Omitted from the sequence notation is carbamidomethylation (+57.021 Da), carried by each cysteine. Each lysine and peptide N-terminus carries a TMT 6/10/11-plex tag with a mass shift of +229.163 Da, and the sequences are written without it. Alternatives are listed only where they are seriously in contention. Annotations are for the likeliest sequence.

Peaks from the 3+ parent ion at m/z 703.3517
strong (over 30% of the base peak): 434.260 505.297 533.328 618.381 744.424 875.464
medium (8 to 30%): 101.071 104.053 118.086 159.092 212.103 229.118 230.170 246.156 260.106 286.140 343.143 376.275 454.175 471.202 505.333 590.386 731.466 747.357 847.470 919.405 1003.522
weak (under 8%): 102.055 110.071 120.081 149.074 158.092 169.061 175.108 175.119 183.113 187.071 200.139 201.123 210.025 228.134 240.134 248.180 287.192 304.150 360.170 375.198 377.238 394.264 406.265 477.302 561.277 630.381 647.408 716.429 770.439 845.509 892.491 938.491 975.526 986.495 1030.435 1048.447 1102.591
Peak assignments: [(505.297, "b2"), (618.381, "b3"), (747.357, "y5"), (230.170, "cleaved tag"), (919.405, "y7"), (159.092, "imm. W"), (101.071, "imm. Q"), (246.156, "y2"), (590.386, "a3"), (731.466, "b4"), (561.277, "y4"), (377.238, "b1"), (175.119, "y1"), (845.509, "b5"), (1048.447, "y8"), (120.081, "imm. F"), (102.055, "imm. E"), (375.198, "y3"), (477.302, "a2"), (1030.435, "y8-H2O"), (158.092, "y1-NH3")]
Best candidate: FQIINNTEGDWWEAR (0.99)
Modifications: only the fixed ones
Theoretical neutral mass: 2107.0326 Da
Bond coverage: 12 of 14
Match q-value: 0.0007

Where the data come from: The sample was sourced from Homo sapiens. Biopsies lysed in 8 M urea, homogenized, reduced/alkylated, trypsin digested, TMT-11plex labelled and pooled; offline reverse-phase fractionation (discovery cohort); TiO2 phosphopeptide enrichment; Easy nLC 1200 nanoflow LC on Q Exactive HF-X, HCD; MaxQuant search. The sample was digested using trypsin. Spectra from Q Exactive HF-X. Processing: isotope clusters collapsed and converted to charge 1; other peaks left as measured.